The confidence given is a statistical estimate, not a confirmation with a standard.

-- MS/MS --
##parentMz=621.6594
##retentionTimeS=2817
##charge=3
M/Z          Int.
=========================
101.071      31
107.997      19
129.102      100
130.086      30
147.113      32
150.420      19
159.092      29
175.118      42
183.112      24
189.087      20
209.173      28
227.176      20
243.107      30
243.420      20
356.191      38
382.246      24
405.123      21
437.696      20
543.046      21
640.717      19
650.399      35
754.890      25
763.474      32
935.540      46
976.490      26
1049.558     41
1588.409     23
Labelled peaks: 175.118 = y1 | 650.399 = y5 | 763.474 = y6 | 382.246 = y6^2 | 935.540 = y8 | 1049.558 = y9 | 356.191 = b3 | 101.071 = immonium Q
Peptide candidates:
#1 INQLSEENGDLSFKLR - 90%
PTMs: none
Monoisotopic mass: 1861.9534 Da
Precursor error: +1.6 ppm
Matched intensity: 35%
Bonds covered: 6 of 15
Protein match: Nuclear mitotic apparatus protein 1 (NUMA1, Q14980)
Precursor neutral mass: 1861.956 Da
Order not fixed by the main ion series: I1-Q3, L4-E7, G9-D10, S12-L15

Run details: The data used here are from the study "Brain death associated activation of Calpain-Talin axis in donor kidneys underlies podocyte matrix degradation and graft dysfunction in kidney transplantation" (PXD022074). Sampled organism(s): Homo sapiens. Recorded for this sample: run type: fraction series; material: kidney cortex biopsy, pooled; fraction: gel slice 04. For digestion, trypsin was used. Note that the instrument was Q Exactive HF.